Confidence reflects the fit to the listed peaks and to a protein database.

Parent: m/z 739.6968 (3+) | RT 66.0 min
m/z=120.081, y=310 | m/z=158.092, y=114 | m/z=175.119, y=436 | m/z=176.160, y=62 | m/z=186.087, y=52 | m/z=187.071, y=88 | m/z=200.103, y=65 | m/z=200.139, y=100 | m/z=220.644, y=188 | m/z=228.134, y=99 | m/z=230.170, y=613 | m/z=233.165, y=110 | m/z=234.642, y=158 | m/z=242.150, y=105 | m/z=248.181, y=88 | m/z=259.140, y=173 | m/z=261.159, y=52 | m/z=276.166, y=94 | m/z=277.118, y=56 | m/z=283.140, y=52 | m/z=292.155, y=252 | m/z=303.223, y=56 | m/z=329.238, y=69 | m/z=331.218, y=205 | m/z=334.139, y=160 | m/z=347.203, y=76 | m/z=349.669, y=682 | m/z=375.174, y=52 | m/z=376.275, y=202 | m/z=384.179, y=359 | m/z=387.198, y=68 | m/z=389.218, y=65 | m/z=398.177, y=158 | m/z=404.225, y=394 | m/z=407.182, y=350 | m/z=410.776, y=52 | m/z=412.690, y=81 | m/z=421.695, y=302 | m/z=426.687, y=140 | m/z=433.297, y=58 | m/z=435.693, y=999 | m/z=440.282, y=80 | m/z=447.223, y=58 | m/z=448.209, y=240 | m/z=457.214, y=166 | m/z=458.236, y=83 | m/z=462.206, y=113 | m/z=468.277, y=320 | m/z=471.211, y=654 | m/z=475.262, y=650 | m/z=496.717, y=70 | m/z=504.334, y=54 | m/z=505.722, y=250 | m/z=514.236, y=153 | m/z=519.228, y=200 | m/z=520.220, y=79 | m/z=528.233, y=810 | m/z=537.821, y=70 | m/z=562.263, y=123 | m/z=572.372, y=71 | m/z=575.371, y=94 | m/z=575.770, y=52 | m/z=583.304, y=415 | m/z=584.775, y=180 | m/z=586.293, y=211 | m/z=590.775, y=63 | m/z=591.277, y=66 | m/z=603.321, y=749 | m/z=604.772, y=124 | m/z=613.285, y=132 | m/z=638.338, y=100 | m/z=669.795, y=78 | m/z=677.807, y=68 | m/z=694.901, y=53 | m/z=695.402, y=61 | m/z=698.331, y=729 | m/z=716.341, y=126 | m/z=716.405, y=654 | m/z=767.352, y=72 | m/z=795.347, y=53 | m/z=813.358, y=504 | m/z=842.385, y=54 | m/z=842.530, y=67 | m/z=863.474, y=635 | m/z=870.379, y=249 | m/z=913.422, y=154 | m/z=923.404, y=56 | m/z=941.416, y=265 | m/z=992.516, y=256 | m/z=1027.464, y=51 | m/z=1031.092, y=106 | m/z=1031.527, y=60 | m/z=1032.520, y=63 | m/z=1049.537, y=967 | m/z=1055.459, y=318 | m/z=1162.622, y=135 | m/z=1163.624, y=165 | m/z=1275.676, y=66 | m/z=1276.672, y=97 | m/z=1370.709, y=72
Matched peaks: 175.119 (y1) | 276.166 (y2) | 347.203 (y3) | 404.225 (y4) | 475.262 (y5) | 603.321 (y6) | 716.405 (y7) | 863.474 (y8) | 992.516 (y9) | 1049.537 (y10) | 1162.622 (y11) | 1276.672 (y12) | 331.218 (b1) | 468.277 (b2) | 234.642 (b2^2+) | 583.304 (b3) | 292.155 (b3^2+) | 698.331 (b4) | 349.669 (b4^2+) | 813.358 (b5) | 407.182 (b5^2+) | 870.379 (b6) | 435.693 (b6^2+) | 941.416 (b7) | 471.211 (b7^2+) | 1055.459 (b8) | 528.233 (b8^2+) | 584.775 (b9^2+) | 613.285 (b10^2+) | 677.807 (b11^2+) | 158.092 (y1-NH3) | 259.140 (y2-NH3) | 387.198 (y4-NH3) | 458.236 (y5-NH3) | 586.293 (y6-NH3) | 1031.527 (y10-H2O) | 795.347 (b5-H2O) | 398.177 (b5-H2O^2+) | 426.687 (b6-H2O^2+) | 923.404 (b7-H2O) | 462.206 (b7-H2O^2+) | 519.228 (b8-H2O^2+) | 575.770 (b9-H2O^2+) | 604.772 (b10-NH3^2+) | 303.223 (a1) | 440.282 (a2) | 842.385 (a6) | 913.422 (a7) | 1027.464 (a8) | 186.087 (int AN) | 187.071 (int GE) | 200.103 (int QA) | 200.139 (int NL-CO) | 228.134 (int NL) | 233.165 (int FL-CO) | 242.150 (int LQ) | 261.159 (int FL) | 277.118 (int EF) | 334.139 (int GEF) | 389.218 (int FLQ) | 447.223 (int LGEF) | 120.081 (imm F) | 230.170 (intact tag) | 1163.624 (y11 isotope)
Plausible peptides:
1) (+229.16)-THDDDGANLGEFLQAGATR (confidence 0.99)
PTMs: a TMT 6/10/11-plex tag on the N-terminus | Formula: C90[13C]4H146N27[15N]O34 | Monoisotopic mass: 2216.0661 Da | Intensity explained: 81% | Source protein: Carboxypeptidase (anon-WO02059370.13, Q9VDT5) | Species: Drosophila melanogaster | Stretches of unproven order: none

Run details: The biological material was derived from Drosophila melanogaster. Sample conditions: run type: fraction series; strain: w1118; material: thorax (skeletal muscle), male; mixed conditions: age 1 week and 8 weeks; fraction: 8. Peptides were produced with trypsin as the protease. The peptide ions were fragmented by HCD; the mass spectrometer was Orbitrap Fusion.